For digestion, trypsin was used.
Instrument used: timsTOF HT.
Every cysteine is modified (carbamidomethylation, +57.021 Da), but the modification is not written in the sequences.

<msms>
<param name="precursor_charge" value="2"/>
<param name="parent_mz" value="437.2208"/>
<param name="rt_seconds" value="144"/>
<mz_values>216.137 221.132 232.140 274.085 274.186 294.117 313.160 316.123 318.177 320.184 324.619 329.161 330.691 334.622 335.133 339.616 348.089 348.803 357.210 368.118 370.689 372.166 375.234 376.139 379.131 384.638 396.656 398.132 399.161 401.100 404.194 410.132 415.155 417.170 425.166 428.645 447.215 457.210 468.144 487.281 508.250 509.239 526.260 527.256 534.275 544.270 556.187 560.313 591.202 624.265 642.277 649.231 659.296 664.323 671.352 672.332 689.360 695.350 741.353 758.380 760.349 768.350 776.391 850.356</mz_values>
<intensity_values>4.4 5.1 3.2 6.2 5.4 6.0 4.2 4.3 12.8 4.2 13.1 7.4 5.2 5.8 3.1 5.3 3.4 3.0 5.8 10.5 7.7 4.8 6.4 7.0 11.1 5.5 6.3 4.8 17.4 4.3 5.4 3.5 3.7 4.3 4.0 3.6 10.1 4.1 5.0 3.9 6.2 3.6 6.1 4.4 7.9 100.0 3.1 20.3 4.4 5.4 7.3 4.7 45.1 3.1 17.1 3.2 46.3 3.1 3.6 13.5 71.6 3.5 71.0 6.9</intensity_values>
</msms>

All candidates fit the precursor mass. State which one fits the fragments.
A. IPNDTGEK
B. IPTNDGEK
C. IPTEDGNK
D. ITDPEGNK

Answer D: ITDPEGNK.

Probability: 99%
Identified fragments: y3 (318.177), y7-NH3^2 (372.166), y4 (447.215), y5-H2O (526.260), y5-NH3 (527.256), y5 (544.270), y6-NH3 (642.277), y6 (659.296), y7 (760.349)